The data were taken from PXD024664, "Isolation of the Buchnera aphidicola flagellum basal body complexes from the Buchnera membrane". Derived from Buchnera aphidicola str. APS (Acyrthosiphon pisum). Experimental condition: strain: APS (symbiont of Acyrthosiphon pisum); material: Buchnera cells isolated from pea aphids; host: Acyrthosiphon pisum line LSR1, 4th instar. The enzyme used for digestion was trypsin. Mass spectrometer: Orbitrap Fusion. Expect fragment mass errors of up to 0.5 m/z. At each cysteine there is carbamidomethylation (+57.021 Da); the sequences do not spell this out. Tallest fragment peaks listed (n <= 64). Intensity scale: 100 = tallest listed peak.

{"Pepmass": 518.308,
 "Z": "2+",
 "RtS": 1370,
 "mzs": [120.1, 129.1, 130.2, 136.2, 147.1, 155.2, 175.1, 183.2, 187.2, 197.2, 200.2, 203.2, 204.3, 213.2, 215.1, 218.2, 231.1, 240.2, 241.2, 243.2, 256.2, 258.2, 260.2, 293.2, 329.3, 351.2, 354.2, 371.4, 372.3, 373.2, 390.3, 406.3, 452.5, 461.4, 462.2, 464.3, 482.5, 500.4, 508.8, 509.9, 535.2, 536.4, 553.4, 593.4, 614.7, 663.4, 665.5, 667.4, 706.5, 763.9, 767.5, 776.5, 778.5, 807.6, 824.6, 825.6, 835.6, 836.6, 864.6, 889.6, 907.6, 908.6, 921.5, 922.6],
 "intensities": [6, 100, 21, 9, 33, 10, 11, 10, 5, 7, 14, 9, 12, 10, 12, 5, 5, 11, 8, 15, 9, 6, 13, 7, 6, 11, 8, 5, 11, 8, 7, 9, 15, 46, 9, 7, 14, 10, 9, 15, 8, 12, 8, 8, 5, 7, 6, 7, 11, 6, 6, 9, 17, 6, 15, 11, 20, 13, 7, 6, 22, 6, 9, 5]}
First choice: KEIEYLLK (99%)
Modified residues: none | Explained intensity: 39% | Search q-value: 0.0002 | Protein: Dihydrolipoyllysine-residue succinyltransferase component of 2-oxoglutarate dehydrogenase complex (sucB, P57389) | Precursor neutral mass: 1034.601 Da
Assigned peaks: y1 (147.1) | y2 (260.2) | y3 (373.2) | y4 (536.4) | y5 (665.5) | y6 (778.5) | y7 (907.6) | b2 (258.2) | b3 (371.4) | b4 (500.4) | b5 (663.4) | b6 (776.5) | y1-H2O (129.1) | y2-NH3 (243.2) | b2-H2O (240.2) | b3-NH3 (354.2) | immonium Y (136.2) | y7 isotope (908.6)